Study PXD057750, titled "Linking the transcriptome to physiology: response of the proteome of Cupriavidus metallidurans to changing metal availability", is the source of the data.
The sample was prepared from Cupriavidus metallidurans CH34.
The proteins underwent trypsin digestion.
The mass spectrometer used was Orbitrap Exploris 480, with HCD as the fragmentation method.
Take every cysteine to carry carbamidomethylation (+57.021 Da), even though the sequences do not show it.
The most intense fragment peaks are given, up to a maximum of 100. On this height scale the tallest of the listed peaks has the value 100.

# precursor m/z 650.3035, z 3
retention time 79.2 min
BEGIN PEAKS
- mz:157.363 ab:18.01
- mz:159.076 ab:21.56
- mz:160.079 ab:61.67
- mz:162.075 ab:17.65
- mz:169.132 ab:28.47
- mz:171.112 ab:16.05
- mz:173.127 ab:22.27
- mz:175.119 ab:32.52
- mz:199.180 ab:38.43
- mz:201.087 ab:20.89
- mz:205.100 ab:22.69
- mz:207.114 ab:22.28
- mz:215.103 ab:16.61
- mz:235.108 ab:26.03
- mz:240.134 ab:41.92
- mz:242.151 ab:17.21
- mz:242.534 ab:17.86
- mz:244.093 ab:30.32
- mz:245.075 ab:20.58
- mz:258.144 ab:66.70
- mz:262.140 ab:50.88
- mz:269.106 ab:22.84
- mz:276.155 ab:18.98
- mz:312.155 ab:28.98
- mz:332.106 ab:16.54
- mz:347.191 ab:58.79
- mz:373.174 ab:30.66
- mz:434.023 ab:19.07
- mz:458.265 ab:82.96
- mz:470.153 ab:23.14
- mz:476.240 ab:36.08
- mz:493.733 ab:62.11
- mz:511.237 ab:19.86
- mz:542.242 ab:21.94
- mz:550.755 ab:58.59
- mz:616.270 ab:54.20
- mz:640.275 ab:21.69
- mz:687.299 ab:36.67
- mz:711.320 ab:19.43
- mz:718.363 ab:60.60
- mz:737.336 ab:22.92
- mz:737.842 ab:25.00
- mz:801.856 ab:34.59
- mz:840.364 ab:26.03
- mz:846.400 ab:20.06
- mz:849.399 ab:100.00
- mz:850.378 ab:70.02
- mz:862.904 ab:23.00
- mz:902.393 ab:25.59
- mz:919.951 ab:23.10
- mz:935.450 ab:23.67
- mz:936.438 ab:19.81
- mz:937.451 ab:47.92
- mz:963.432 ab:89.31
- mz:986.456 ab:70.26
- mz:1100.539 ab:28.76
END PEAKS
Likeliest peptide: KEDQDAYLHMLEEAEK
Conf.: 99%
Mods: none
Formula: C83H129N21O31S
Monoisotopic mass: 1947.8884 Da
Cleavages seen: 9 of 15
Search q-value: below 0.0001
Residues whose order the peaks leave open: K1-E2, Q4-A6, Y7-L8, L11-E12, E15-K16
Fragment annotation:
y2 276.155
y3 347.191
y4 476.240
y6 718.363
y7 849.399
y8 986.456
y8²⁺ 493.733
b2 258.144
b3 373.174
b6 687.299
b8 963.432
b9²⁺ 550.755
b10²⁺ 616.270
b12²⁺ 737.336
b13²⁺ 801.856
y15-NH3²⁺ 902.393
b2-H2O 240.134
b9-NH3²⁺ 542.242
a8 935.450
internal-EA 201.087
internal-AY-CO 207.114
internal-AY 235.108
internal-DQ 244.093
internal-ED 245.075
internal-HM 269.106
b12²⁺ iso1 737.842